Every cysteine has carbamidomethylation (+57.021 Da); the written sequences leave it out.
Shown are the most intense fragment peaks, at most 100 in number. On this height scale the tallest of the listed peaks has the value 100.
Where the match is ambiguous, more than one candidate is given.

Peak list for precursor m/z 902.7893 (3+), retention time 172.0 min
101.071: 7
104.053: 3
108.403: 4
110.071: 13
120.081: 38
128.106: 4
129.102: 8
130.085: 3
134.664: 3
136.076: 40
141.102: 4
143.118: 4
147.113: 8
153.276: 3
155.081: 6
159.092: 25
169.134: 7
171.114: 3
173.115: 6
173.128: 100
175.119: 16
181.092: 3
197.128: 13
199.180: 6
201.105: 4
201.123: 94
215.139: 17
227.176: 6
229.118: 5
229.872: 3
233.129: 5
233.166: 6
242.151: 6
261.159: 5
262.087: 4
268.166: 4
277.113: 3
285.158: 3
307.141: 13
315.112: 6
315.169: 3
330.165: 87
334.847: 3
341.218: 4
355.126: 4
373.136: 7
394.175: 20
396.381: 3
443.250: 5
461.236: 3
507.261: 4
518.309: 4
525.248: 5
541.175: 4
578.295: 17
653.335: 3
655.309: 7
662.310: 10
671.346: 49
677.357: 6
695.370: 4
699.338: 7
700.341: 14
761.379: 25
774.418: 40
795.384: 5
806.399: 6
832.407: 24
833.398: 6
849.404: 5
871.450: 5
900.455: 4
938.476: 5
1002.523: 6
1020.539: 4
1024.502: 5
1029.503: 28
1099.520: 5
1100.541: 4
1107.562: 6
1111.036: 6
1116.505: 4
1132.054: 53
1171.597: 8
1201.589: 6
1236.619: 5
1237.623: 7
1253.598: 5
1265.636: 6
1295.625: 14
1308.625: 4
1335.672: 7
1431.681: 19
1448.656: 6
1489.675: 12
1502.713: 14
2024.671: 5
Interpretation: TVEIPGCPLHVAPYFSYPVALSCK isolated at M+1
Chance of being right: 99%
PTMs: only the fixed ones; Calculated monoisotopic mass: 2704.3393 Da; Matched intensity: 58%; Bonds covered: 12 of 23; Source protein: Thyrotropin subunit beta (TSHB, P01222); Precursor neutral mass: 2705.346 Da (M+1 peak)
Matched peaks:
H immonium: 110.071
F immonium: 120.081
y(1)-H2O: 129.102
y(1)-NH3: 130.085
Y immonium: 136.076
int. VA-CO: 143.118
y(1): 147.113
int. PG: 155.081
int. PV-CO: 169.134
int. VA: 171.114
a(2): 173.128
int. PV: 197.128
b(2): 201.123
int. VE: 229.118
int. IPG: 268.166
y(2): 307.141
int. PGC: 315.112
b(3): 330.165
y(3): 394.175
b(4): 443.250
y(4): 507.261
int. PLHVA: 518.309
int. PGCPL: 525.248
y(5): 578.295
int. PGCPLH: 662.310
y(6): 677.357
y(7): 774.418
b(15)-H2O(2+): 832.407
y(9): 1024.502
y(20)(2+): 1132.054
y(12): 1431.681

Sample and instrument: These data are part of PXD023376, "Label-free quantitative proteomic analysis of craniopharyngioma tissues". This one is from Homo sapiens. The sample: material: tumor tissue; clinical group: adamantinomatous craniopharyngioma. Protease: trypsin. Measured on Q Exactive Plus (HCD).